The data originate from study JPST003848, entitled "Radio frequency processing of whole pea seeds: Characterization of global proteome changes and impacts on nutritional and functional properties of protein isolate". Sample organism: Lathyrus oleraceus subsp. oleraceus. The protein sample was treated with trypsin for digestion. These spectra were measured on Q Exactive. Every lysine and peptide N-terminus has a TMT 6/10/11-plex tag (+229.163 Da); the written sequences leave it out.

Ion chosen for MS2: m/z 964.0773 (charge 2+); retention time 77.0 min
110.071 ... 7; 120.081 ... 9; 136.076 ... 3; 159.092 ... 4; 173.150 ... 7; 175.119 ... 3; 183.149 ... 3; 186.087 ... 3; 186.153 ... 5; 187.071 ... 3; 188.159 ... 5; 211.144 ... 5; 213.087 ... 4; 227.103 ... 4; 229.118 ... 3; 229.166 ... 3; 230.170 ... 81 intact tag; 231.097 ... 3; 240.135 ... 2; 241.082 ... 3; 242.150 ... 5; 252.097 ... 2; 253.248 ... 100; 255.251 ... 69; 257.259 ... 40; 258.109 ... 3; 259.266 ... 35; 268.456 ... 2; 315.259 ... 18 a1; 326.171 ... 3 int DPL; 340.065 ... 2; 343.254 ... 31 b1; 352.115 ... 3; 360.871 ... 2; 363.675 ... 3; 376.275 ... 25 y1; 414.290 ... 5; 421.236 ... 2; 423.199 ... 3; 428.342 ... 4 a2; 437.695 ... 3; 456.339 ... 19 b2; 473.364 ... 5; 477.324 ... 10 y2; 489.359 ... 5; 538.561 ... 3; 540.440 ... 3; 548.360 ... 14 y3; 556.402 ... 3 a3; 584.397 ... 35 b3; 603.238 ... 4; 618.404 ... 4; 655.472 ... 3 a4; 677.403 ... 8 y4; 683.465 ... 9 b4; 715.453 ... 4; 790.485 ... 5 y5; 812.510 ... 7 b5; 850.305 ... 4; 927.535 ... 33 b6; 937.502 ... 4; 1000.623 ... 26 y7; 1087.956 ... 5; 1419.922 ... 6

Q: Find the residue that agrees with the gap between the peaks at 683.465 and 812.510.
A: The distance between the peaks is 129.045, which fits the residue mass of glutamate (E), 129.043.

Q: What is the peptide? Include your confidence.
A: LLQVEDPLLEATK
Match probability: 0.99